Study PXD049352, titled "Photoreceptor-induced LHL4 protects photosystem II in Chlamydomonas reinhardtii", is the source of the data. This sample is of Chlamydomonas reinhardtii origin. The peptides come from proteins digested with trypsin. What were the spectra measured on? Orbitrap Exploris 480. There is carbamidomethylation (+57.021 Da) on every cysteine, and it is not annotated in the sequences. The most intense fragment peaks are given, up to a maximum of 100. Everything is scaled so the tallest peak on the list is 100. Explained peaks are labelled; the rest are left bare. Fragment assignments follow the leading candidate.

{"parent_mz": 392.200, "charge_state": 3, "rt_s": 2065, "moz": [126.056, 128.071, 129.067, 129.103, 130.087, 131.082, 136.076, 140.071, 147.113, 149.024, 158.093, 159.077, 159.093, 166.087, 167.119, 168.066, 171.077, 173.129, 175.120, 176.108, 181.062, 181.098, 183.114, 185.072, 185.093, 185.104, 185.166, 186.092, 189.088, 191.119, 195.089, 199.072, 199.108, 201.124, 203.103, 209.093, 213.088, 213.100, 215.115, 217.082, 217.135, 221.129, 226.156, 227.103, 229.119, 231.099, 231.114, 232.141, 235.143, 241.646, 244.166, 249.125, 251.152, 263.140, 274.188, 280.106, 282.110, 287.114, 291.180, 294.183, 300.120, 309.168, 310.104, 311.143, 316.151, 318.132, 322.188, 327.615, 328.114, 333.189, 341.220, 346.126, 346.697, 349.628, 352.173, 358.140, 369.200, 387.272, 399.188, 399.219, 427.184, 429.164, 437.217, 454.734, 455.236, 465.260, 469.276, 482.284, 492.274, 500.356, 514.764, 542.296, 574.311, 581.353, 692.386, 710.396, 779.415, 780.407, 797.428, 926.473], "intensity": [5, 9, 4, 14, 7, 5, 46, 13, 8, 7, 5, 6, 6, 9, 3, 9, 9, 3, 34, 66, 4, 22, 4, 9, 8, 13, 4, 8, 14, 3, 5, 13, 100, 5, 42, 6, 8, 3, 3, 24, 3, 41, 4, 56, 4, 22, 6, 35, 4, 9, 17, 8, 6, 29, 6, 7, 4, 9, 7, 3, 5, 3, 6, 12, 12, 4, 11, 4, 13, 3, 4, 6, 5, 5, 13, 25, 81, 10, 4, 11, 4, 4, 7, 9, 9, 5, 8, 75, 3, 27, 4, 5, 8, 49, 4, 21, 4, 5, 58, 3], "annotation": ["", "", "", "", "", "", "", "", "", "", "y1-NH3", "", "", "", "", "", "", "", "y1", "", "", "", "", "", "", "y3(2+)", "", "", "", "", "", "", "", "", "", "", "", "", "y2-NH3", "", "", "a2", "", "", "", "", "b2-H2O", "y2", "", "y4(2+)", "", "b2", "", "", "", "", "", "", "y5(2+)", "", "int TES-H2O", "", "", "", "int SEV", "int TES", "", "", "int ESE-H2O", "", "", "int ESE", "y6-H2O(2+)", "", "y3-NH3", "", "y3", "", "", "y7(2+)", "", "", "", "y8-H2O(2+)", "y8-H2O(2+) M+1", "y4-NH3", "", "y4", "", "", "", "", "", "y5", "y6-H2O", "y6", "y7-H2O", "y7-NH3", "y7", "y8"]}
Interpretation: FTESEVIHGR 99%
Modifications: none
Chemical formula: C51H79N15O17
Matched intensity: 40%
Precursor neutral mass: 1173.578 Da